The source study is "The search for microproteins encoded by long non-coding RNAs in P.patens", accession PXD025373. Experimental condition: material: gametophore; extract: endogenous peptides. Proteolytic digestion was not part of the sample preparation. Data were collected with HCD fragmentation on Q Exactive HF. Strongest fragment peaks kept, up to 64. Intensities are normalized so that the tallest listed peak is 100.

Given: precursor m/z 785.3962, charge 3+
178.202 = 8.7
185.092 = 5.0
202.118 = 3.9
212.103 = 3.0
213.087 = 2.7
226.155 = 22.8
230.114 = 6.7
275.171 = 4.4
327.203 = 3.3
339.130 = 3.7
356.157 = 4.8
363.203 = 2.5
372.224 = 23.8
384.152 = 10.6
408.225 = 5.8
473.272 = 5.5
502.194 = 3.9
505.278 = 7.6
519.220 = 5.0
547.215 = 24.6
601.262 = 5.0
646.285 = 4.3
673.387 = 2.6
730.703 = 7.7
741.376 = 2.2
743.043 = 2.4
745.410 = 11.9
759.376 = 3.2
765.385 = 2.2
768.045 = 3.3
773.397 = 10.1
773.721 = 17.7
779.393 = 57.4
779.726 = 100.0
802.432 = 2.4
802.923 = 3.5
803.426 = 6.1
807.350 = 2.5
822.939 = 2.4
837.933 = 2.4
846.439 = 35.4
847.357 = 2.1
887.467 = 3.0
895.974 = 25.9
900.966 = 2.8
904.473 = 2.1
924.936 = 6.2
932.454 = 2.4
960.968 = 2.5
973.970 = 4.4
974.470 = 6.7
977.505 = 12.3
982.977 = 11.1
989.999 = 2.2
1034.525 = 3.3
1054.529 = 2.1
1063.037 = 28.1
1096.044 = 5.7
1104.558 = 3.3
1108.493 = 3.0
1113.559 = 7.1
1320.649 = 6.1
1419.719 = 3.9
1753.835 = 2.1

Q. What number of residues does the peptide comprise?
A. The peptide has 21 residues.

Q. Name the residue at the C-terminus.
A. Glutamine, symbol Q.

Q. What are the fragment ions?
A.
y2 275.171
y3 372.224
y4 473.272
y6 673.387
y7 802.432
y13²⁺ 745.410
y14²⁺ 802.923
y15²⁺ 846.439
y16²⁺ 895.974
y17²⁺ 977.505
y18²⁺ 1034.525
y19²⁺ 1063.037
y20²⁺ 1113.559
b2 230.114
b20²⁺ 1104.558
y15-NH3²⁺ 837.933
y16-NH3²⁺ 887.467
y19-NH3²⁺ 1054.529
b2-H2O 212.103
b2-NH3 213.087
b4-NH3 384.152
b5-NH3 547.215
b6-NH3 646.285
b8-H2O 847.357
b17-H2O²⁺ 932.454
b18-H2O²⁺ 982.977
b20-NH3²⁺ 1096.044
a2 202.118
precursor-H2O³⁺ 779.393
precursor-NH3³⁺ 779.726
internal-PK 226.155
internal-TPK 327.203
y14²⁺ isotope 803.426

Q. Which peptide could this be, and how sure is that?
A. QTGNYVSDAFNRAKETVTPKQ
Conf.: firm, 99%
Could also be: none found

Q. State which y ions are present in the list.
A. y2, y3, y4, y6, y7, y13, y14, y15, y16, y17, y18, y19 and y20.

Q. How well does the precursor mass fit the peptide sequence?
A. Expected m/z 785.3960; deviation +0.2 ppm.